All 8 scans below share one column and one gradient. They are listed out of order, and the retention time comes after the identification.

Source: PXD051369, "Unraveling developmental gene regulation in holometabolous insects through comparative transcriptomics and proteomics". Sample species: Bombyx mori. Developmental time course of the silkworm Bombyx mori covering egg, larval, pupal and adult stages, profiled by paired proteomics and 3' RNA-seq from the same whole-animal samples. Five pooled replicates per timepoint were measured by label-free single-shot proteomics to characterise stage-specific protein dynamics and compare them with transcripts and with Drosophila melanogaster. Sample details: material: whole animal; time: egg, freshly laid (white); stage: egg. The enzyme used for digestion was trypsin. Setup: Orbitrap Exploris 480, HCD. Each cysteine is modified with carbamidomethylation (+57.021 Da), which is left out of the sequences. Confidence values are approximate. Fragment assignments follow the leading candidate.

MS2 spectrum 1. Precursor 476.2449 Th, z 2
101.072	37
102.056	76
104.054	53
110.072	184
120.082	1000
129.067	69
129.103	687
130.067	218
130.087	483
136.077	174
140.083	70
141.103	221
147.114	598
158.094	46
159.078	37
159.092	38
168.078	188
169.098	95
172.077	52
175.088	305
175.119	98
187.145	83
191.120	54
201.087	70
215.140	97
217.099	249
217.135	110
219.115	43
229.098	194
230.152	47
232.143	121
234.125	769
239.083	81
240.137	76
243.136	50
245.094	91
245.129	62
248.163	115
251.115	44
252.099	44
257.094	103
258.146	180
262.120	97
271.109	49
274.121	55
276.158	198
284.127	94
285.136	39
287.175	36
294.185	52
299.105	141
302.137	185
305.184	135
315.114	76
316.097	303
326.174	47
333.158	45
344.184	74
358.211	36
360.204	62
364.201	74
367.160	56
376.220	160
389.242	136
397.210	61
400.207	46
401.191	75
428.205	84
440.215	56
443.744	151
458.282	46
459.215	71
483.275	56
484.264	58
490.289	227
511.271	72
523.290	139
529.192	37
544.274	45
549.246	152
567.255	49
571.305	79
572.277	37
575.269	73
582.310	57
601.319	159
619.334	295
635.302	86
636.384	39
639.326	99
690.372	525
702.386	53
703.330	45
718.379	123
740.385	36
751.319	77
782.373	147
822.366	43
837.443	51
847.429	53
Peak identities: 147.114 is y1 +K, 276.158 is y2 +E, 389.242 is y3 +L, 490.289 is y4 +T, 619.334 is y5 +E, 690.372 is y6 +A, 837.443 is y7 +F, 262.120 is b2 +NF, 333.158 is b3 +A, 129.103 is y1-H2O, 130.087 is y1-NH3, 258.146 is y2-H2O, 601.319 is y5-H2O, 245.094 is b2-NH3, 234.125 is a2, 284.127 is internal-AET-H2O, 302.137 is internal-AET, 326.174 is internal-ETL-H2O, 344.184 is internal-ETL, 102.056 is imm. E, 120.082 is imm. F
Assignment: NFAETLEK (0.99)
RT (min): 52.2

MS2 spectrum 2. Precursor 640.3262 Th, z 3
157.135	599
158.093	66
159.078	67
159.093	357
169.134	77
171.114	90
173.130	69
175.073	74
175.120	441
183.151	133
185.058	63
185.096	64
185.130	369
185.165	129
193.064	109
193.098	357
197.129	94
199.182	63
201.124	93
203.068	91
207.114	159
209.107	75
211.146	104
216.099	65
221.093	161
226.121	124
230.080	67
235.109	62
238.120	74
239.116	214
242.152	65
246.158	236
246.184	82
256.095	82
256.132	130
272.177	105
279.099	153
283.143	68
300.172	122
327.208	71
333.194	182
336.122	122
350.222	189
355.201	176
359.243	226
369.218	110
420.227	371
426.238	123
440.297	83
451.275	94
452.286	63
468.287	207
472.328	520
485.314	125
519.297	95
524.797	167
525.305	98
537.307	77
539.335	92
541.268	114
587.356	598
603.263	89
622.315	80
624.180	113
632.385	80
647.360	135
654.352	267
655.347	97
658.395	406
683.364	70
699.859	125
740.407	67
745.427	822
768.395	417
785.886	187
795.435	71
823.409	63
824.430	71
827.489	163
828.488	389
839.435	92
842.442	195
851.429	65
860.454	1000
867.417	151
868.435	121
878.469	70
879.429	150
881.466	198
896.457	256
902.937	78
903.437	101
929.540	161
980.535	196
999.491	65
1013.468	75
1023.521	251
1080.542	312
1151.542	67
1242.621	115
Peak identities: 175.120 is y1 +R, 246.158 is y2 +A, 359.243 is y3 +I, 472.328 is y4 +L, 587.356 is y5 +D, 658.395 is y6 +A, 745.427 is y7 +S, 860.454 is y8 +D, 1023.521 is y9 +Y, 1080.542 is y10 +G, 541.268 is y16^3+, 903.437 is y18^2+ +PS, 211.146 is b2 +LP, 369.218 is b4 +SA, 468.287 is b5 +V, 654.352 is b7 +AD, 768.395 is b8 +N, 839.435 is b9 +A, 896.457 is b10 +G, 158.093 is y1-NH3, 842.442 is y8-H2O, 879.429 is b10-NH3, 183.151 is a2, 157.135 is internal-IA-CO, 159.078 is internal-SA, 171.114 is internal-AV, 175.073 is internal-DS-CO, 185.058 is internal-DS-H2O, 185.130 is internal-IA, 193.098 is internal-GY-CO, 203.068 is internal-DS, 221.093 is internal-GY, 230.080 is internal-DN, 238.120 is internal-PSA-H2O, 242.152 is internal-AVA, 256.132 is internal-PSA, 279.099 is internal-YD, 336.122 is internal-GYD, 355.201 is internal-PSAV, 426.238 is internal-PSAVA
Assignment: LPSAVADNAGYDSADLIAR (0.99)
RT (min): 86.9

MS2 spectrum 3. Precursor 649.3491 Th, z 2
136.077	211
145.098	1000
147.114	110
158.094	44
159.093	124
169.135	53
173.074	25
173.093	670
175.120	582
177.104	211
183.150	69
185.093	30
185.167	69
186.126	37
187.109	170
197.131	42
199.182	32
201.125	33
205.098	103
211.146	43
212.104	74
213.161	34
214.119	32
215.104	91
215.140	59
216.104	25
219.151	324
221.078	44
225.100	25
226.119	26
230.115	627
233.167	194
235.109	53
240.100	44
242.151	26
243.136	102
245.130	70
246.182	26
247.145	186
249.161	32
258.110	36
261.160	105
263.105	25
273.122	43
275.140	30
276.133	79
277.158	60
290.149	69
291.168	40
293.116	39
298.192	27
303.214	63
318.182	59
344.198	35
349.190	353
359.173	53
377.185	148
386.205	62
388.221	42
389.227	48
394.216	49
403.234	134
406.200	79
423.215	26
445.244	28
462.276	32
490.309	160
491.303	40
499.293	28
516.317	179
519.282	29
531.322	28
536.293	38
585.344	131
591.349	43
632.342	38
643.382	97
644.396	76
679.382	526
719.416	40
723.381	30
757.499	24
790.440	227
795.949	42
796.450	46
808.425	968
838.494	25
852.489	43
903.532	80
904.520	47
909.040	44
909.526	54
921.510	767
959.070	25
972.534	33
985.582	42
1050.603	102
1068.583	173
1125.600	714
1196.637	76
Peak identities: 175.120 is y1 +R, 290.149 is y2 +D, 403.234 is y3 +L, 516.317 is y4 +L, 679.382 is y5 +Y, 808.425 is y6 +E, 921.510 is y7 +I, 1068.583 is y8 +F, 1125.600 is y9 +G, 1196.637 is y10 +A, 173.093 is b2 +TA, 230.115 is b3 +G, 377.185 is b4 +F, 158.094 is y1-NH3, 273.122 is y2-NH3, 386.205 is y3-NH3, 499.293 is y4-NH3, 212.104 is b3-H2O, 359.173 is b4-H2O, 145.098 is a2, 349.190 is a4, 177.104 is internal-GF-CO, 205.098 is internal-GF, 215.140 is internal-IE-CO, 233.167 is internal-FI-CO, 243.136 is internal-IE, 249.161 is internal-YL-CO, 261.160 is internal-FI, 277.158 is internal-YL, 293.116 is internal-EY, 318.182 is internal-GFI, 406.200 is internal-IEY, 519.282 is internal-IEYL, 136.077 is imm. Y
Assignment: TAGFIEYLLDR (0.99)
RT (min): 113.6

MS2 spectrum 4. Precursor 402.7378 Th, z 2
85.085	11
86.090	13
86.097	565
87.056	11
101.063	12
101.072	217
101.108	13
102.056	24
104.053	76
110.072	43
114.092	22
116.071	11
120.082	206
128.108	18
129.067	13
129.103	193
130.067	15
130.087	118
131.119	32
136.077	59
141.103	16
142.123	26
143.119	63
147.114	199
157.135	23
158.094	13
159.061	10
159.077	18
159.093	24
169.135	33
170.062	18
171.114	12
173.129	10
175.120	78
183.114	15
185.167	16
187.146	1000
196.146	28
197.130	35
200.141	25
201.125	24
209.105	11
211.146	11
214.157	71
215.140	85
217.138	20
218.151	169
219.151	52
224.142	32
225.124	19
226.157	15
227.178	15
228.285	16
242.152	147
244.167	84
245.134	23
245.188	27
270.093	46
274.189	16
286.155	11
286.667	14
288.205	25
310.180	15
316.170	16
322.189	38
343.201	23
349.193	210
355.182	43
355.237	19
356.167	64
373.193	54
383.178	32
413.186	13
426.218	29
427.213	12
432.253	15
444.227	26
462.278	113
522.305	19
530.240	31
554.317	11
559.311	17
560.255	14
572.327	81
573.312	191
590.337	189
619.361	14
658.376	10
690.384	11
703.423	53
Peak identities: 147.114 is y1 +K, 218.151 is y2 +A, 349.193 is y3 +M, 462.278 is y4 +I, 590.337 is y5 +Q, 703.423 is y6 +L, 215.140 is b2 +TL, 343.201 is b3 +Q, 129.103 is y1-H2O, 130.087 is y1-NH3, 200.141 is y2-H2O, 201.125 is y2-NH3, 573.312 is y5-NH3, 197.130 is b2-H2O, 187.146 is a2, 214.157 is internal-LQ-CO, 217.138 is internal-IM-CO, 242.152 is internal-LQ, 245.134 is internal-IM, 316.170 is internal-IMA, 355.237 is internal-LQI, 373.193 is internal-QIM, 444.227 is internal-QIMA, 86.097 is imm. L/I, 101.072 is imm. Q, 101.108 is imm. K, 104.053 is imm. M
Assignment: TLQIMAK (0.99)
RT (min): 53.4

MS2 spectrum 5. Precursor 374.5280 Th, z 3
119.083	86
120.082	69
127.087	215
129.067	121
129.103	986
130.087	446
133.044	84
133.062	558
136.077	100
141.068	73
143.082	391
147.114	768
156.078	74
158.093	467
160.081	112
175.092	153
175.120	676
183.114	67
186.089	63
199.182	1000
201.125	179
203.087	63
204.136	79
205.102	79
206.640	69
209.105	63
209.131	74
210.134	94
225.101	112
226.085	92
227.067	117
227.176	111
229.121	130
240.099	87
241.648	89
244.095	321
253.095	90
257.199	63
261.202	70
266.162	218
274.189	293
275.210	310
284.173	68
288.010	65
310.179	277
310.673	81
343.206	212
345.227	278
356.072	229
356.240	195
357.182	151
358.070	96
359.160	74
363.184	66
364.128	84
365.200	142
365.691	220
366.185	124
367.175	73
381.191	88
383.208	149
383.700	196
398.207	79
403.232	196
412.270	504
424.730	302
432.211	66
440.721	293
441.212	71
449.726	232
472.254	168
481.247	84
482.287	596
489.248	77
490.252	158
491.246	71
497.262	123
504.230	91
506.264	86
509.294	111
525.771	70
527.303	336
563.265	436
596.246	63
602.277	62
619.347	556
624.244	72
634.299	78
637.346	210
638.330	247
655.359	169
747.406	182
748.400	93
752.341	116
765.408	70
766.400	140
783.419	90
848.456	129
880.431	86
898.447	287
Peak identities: 175.120 is y1 +R, 274.189 is y2 +V, 345.227 is y3 +A, 482.287 is y4 +H, 241.648 is y4^2+, 619.347 is y5 +H, 310.179 is y5^2+, 747.406 is y6 +Q, 848.456 is y7 +T, 424.730 is y7^2+, 490.252 is y8^2+ +M, 525.771 is y9^2+ +A, 143.082 is b2 +AA, 158.093 is y1-NH3, 365.691 is y6-NH3^2+, 481.247 is y8-H2O^2+, 367.175 is internal-TQH
Assignment: AAMTQHHAVR (0.99)
RT (min): 15.0

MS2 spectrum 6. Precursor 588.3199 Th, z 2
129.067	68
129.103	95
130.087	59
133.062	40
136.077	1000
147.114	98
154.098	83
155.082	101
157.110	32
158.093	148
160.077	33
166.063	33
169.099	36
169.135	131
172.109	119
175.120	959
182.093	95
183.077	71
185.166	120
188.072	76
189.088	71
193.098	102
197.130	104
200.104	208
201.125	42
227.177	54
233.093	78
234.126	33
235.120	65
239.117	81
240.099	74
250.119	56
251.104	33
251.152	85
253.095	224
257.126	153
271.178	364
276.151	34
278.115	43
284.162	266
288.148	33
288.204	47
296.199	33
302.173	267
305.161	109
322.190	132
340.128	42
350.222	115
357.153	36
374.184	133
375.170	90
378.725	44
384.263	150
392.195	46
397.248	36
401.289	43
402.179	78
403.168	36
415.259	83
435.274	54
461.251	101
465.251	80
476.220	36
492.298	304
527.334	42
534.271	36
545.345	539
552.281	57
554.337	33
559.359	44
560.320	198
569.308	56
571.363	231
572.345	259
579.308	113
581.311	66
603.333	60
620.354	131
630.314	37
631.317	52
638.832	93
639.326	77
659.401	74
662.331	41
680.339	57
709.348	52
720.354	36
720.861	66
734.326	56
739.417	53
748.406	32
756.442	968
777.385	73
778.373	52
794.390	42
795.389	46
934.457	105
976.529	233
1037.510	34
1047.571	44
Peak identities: 175.120 is y1 +R, 461.251 is y4 +TAN, 560.320 is y5 +V, 756.442 is y7 +PV, 378.725 is y7^2+, 976.529 is y9 +GY, 1047.571 is y10 +A, 200.104 is b2 +QA, 257.126 is b3 +G, 157.110 is y1-H2O, 158.093 is y1-NH3, 739.417 is y7-NH3, 182.093 is b2-H2O, 183.077 is b2-NH3, 239.117 is b3-H2O, 240.099 is b3-NH3, 402.179 is b4-H2O, 403.168 is b4-NH3, 172.109 is a2, 579.308 is prec-H2O^2+, 129.067 is internal-AG, 169.135 is internal-PV-CO, 197.130 is internal-PV, 201.125 is internal-VT, 296.199 is internal-PVV, 397.248 is internal-PVVT, 136.077 is imm. Y
Assignment: QAGYPVVTANR (0.90)
Further peaks fit a co-eluting peptide: VIHDSQNNYDREQQQGLFR, 4+, precursor 587.54. Ions: 322.190 is y2, 350.222 is b3, 435.274 is y3, 465.251 is b4, 492.298 is y4, 552.281 is b5, 620.354 is y5, 680.339 is b6, 794.390 is b7
RT (min): 49.5

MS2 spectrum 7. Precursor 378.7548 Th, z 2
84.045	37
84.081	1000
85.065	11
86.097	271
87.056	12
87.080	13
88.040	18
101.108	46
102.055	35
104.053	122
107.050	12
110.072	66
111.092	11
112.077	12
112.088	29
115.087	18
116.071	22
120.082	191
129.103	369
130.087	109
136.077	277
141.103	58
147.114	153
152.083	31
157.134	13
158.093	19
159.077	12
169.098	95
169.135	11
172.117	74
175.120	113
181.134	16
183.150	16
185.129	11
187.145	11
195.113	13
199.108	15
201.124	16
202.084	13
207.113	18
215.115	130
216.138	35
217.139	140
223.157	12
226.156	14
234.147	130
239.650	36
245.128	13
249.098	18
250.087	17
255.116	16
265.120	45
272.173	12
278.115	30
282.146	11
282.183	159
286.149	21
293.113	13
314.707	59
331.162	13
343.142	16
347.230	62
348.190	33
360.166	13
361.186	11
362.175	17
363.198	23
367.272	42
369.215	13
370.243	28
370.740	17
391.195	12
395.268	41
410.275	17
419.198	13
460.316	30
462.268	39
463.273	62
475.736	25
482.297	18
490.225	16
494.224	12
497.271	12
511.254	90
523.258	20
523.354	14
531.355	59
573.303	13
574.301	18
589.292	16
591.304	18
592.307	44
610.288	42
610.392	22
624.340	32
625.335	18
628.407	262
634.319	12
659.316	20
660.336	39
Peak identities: 147.114 is y1 +K, 234.147 is y2 +S, 347.230 is y3 +L, 460.316 is y4 +L, 531.355 is y5 +A, 628.407 is y6 +P, 314.707 is y6^2+, 226.156 is b2 +KP, 410.275 is b4 +AL, 610.392 is b6 +LS, 129.103 is y1-H2O, 130.087 is y1-NH3, 216.138 is y2-H2O, 101.108 is a1, 370.243 is prec-NH3^2+, 282.183 is internal-PAL, 395.268 is internal-PALL, 482.297 is internal-PALLS, 84.081 is imm. K-NH3, 86.097 is imm. L/I
Assignment: KPALLSK (0.99)
RT (min): 29.4

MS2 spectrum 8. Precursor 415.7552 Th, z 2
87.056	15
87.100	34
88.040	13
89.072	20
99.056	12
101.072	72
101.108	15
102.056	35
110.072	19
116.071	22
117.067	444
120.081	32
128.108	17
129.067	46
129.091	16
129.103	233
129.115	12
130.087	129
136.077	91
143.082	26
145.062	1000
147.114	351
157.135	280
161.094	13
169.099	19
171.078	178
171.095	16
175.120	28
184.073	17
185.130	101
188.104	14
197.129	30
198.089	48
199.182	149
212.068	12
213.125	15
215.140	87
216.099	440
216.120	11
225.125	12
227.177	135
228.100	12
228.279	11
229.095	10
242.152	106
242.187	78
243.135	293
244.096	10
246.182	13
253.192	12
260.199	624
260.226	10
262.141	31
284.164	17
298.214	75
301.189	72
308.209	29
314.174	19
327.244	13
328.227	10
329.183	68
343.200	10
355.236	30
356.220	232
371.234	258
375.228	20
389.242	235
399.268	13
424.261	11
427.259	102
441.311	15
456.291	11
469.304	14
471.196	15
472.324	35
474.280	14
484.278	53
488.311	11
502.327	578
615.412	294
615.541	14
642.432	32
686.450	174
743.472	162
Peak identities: 147.114 is y1 +K, 260.199 is y2 +L, 389.242 is y3 +E, 502.327 is y4 +I, 615.412 is y5 +I, 308.209 is y5^2+, 686.450 is y6 +A, 743.472 is y7 +G, 145.062 is b2 +SG, 216.099 is b3 +A, 329.183 is b4 +I, 129.103 is y1-H2O, 130.087 is y1-NH3, 242.187 is y2-H2O, 371.234 is y3-H2O, 198.089 is b3-H2O, 424.261 is b5-H2O, 117.067 is a2, 188.104 is a3, 301.189 is a4, 101.072 is internal-GA-CO, 129.067 is internal-GA, 157.135 is internal-AI-CO, 185.130 is internal-AI, 199.182 is internal-II-CO, 215.140 is internal-IE-CO, 225.125 is internal-IE-H2O, 227.177 is internal-II, 242.152 is internal-GAI, 243.135 is internal-IE, 298.214 is internal-AII, 355.236 is internal-GAII, 356.220 is internal-IIE, 427.259 is internal-AIIE, 469.304 is internal-IIEL, 101.108 is imm. K, 102.056 is imm. E
Assignment: SGAIIELK (0.99)
RT (min): 63.1